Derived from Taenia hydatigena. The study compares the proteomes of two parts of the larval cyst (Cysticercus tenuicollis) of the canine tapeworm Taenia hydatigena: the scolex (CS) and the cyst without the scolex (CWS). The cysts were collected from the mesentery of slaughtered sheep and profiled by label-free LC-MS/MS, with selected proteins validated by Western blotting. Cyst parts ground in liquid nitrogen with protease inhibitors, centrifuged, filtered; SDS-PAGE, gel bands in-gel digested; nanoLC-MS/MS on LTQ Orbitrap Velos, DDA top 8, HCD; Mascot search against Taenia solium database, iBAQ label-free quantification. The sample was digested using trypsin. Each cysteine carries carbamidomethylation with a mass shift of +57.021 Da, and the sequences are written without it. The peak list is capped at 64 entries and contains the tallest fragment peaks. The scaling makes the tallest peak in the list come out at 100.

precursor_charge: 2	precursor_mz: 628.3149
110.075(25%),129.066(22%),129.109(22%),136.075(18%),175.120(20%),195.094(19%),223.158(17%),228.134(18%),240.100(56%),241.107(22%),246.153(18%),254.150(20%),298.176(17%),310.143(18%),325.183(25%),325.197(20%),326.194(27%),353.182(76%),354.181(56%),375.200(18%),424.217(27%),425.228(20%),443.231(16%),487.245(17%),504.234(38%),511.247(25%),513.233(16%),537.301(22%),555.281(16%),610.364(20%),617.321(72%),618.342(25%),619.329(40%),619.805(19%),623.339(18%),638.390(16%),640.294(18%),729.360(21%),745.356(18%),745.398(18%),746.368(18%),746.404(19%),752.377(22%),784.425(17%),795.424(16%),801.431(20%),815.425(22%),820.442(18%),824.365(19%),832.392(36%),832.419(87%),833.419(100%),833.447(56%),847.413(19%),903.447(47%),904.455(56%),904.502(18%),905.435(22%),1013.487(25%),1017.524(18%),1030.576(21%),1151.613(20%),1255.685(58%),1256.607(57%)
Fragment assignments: 175.120 y1 | 246.153 y2 | 375.200 y3 | 504.234 y4 | 617.321 y5 | 745.398 y6 | 832.419 y7 | 903.447 y8 | 240.100 b2 | 353.182 b3 | 424.217 b4 | 511.247 b5 | 443.231 y8-H2O^2 | 325.183 a3 | 619.805 precursor-NH3^2
Potential peptides:
1. [-17.0265]-QQLASQLEEAR [99%]
Modifications: cyclisation to pyroglutamate on the N-terminus; Calculated mass: 1254.6204 Da; Explained intensity: 31%; Stretches of unproven order: Q1-Q2